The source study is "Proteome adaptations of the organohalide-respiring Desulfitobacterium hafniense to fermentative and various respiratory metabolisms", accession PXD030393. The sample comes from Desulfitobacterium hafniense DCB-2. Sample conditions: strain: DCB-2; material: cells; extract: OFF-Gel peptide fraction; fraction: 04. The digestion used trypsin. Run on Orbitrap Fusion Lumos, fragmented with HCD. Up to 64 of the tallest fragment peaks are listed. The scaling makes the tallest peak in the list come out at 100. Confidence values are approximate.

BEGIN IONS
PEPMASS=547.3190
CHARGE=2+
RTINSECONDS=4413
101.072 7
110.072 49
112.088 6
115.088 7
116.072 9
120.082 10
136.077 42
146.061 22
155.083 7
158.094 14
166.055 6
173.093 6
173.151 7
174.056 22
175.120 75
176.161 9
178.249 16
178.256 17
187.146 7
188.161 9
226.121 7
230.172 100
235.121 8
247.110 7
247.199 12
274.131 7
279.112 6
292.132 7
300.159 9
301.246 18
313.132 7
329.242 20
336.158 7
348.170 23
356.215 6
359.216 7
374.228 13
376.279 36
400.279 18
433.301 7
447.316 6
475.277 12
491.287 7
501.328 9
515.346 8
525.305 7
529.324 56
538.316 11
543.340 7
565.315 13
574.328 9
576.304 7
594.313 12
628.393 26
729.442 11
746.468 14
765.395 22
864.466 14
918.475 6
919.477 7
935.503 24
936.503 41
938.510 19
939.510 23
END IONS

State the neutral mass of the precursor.
The neutral mass is 1092.623 Da, from (m/z − 1.00728) × 2.

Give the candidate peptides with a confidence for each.
[TMT6plex]-VAEVTW[Trp->Kynurenin]R
Match confidence: fairly confident, 90%

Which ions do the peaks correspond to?
175.120 -> y1, 565.315 -> y4, 765.395 -> y6, 329.242 -> b1, 400.279 -> b2, 529.324 -> b3, 628.393 -> b4, 729.442 -> b5, 158.094 -> y1-17, 348.170 -> y2-17, 301.246 -> a1, 501.328 -> a3, 538.316 -> parent-18^2+, 300.159 -> internal-AEV, 112.088 -> imm(R-17), 230.172 -> cleaved tag

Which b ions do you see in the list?
b1, b2, b3, b4 and b5.

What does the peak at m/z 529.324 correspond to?
The ion observed at m/z 529.324 is b3. It represents the first 3 residues (VAE), charge 1+.

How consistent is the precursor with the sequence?
The computed m/z is 547.3138; the error is therefore +9.5 ppm.

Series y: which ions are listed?
y1, y4 and y6.